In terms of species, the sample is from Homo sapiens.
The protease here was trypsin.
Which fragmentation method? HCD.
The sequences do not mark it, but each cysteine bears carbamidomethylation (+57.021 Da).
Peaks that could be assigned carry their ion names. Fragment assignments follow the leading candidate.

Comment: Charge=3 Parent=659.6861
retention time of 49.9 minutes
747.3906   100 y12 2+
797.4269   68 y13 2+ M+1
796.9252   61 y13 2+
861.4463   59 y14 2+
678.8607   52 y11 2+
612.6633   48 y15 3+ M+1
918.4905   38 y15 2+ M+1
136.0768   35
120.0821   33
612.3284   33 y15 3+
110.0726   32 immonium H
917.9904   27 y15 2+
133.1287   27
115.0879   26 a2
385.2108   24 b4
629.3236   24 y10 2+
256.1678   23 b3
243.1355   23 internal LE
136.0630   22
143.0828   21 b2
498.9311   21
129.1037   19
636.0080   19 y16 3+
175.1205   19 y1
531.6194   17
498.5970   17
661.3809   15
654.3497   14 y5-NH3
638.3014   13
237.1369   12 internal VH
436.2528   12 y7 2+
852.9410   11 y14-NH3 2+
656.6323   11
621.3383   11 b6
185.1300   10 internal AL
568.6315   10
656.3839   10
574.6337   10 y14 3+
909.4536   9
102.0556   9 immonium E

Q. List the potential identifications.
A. AALEVHVQEETVGPWRR
Probability correct: 99%
Close rivals: n/a